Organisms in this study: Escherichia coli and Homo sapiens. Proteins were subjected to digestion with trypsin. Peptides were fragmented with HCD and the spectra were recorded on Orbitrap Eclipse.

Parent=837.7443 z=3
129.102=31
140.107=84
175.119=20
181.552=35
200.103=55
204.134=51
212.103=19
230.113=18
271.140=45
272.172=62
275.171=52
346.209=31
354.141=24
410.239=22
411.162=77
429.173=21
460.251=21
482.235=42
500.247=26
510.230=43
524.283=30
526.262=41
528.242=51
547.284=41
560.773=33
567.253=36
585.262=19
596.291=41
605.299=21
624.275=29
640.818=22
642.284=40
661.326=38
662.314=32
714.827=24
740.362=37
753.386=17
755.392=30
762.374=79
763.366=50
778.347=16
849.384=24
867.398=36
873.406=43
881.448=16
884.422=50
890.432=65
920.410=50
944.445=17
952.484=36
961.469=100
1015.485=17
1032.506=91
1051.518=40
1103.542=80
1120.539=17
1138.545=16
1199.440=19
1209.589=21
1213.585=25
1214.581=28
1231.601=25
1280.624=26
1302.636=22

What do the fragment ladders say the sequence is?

The precursor at m/z 837.7443, charge 3+, has a neutral mass of 2510.211 Da.

Take water plus a proton (19.018) as the start and read the y series from the C-terminus:
y2 204.134: +185.116 = a gap consistent with G + K
y3 275.171: +71.037 = A
y4 346.209: +71.038 = A
y5 460.251: +114.042 = N
y6 547.284: +87.033 = S
y7 661.326: +114.042 = N
y8 762.374: +101.048 = T
y9 890.432: +128.058 = Q
y10 961.469: +71.037 = A
y11 1032.506: +71.037 = A
y12 1103.542: +71.036 = A
y13 1231.601: +128.059 = Q
y14 1302.636: +71.035 = A
Subtracting the last y ion from MH+: 1208.58 = an unresolved gap

We read the b series from the N-terminus, starting from a proton (1.007):
b? 429.173: +428.166 = an unresolved gap
b? 528.242: +99.069 = V
b? 585.262: +57.020 = G
b? 642.284: +57.022 = G
b? 867.398: +225.114 = a gap consistent with P + Q
b? 1051.518: +184.120 = a gap consistent with A + L/I
b? 1138.545: +87.027 = S
b? 1209.589: +71.044 = A
b? 1280.624: +71.035 = A

Putting the steps together: <428.166>VGG<225.114><184.120>SAAQAAAQTNSNAA<185.116>. This is not a full sequence.

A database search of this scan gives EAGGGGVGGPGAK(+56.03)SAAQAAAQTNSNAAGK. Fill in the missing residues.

EAGGGG weighs 428.166, for the gap of 428.166.
PGA weighs 225.111, for the gap of 225.114.
K(+56.03) weighs 184.121, for the gap of 184.120.
GK weighs 185.116, for the gap of 185.116.
The peptide's calculated mass is 2510.211 Da.

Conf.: 90%
Peak assignments: [(129.102, "y(1)-H2O"), (200.103, "int AQ"), (204.134, "y(2)"), (212.103, "int GGP"), (230.113, "a(3)"), (271.140, "int AAQ"), (275.171, "y(3)"), (346.209, "y(4)"), (354.141, "b(5)-H2O"), (410.239, "int PGAK(+56.03)"), (411.162, "b(6)-H2O"), (429.173, "b(6)"), (460.251, "y(5)"), (500.247, "a(7)"), (510.230, "b(7)-H2O"), (526.262, "b(13)++"), (528.242, "b(7)"), (547.284, "y(6)"), (560.773, "b(14)-H2O++"), (567.253, "b(8)-H2O"), (585.262, "b(8)"), (596.291, "b(15)-H2O++"), (605.299, "b(15)++"), (624.275, "b(9)-H2O"), (640.818, "b(16)++"), (642.284, "b(9)"), (661.326, "y(7)"), (740.362, "b(18)++"), (762.374, "y(8)"), (778.347, "b(11)-H2O"), (849.384, "b(12)-H2O"), (867.398, "b(12)"), (873.406, "y(9)-NH3"), (890.432, "y(9)"), (944.445, "y(10)-NH3"), (961.469, "y(10)"), (1015.485, "y(11)-NH3"), (1032.506, "y(11)"), (1051.518, "b(13)"), (1103.542, "y(12)"), (1120.539, "b(14)-H2O"), (1138.545, "b(14)"), (1209.589, "b(15)"), (1213.585, "y(13)-H2O"), (1214.581, "y(13)-NH3"), (1231.601, "y(13)"), (1280.624, "b(16)"), (1302.636, "y(14)")]